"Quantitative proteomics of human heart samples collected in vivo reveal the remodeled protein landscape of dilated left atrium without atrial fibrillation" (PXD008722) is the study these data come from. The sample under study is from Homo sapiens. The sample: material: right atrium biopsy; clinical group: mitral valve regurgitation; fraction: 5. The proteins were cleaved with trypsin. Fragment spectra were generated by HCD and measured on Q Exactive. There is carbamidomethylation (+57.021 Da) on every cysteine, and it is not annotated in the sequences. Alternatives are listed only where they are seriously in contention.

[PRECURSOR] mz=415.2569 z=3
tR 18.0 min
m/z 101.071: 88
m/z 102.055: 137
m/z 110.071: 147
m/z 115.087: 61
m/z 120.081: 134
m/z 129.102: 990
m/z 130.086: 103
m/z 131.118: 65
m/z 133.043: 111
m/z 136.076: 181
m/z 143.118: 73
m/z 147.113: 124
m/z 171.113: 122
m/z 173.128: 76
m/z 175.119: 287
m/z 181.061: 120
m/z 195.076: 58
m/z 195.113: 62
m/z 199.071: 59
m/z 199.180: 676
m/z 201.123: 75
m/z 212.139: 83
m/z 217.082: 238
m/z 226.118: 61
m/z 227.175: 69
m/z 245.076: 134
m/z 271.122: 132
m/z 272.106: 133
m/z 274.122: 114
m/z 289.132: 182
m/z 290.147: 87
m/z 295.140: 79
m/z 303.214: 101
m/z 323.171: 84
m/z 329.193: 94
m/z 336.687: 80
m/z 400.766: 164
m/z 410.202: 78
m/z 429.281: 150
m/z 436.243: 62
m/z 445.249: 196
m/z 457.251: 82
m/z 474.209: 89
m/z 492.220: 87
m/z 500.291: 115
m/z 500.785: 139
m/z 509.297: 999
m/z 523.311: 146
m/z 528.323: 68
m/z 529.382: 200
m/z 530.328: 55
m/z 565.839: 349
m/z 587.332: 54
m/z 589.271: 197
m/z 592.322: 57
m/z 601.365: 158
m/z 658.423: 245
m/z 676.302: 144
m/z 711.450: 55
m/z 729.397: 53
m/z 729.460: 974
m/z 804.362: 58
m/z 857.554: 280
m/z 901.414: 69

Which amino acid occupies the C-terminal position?
It is lysine (K).

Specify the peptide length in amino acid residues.
10 amino acid residues.

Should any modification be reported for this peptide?
No, nothing to report.

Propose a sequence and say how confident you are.
LICKAELIRK
Assignment confidence: very high, 99%

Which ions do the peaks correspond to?
* 102.055 = E immonium
* 129.102 = y1-18
* 130.086 = y1-17
* 133.043 = C(cam) immonium
* 147.113 = y1
* 199.180 = a2
* 227.175 = b2
* 274.122 = internal IC
* 289.132 = internal CK
* 303.214 = y2
* 429.281 = y7^2+
* 500.291 = y8-18^2+
* 500.785 = y8-17^2+
* 509.297 = y8^2+
* 529.382 = y4
* 565.839 = y9^2+
* 658.423 = y5
* 711.450 = y6-18
* 729.460 = y6
* 857.554 = y7

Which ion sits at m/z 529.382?
For m/z 529.382, the assignment is y4: the last 4 residues (LIRK), charge 1+.

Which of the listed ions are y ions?
y1, y2, y4, y5, y6, y7, y8 and y9.

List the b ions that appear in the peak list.
b2.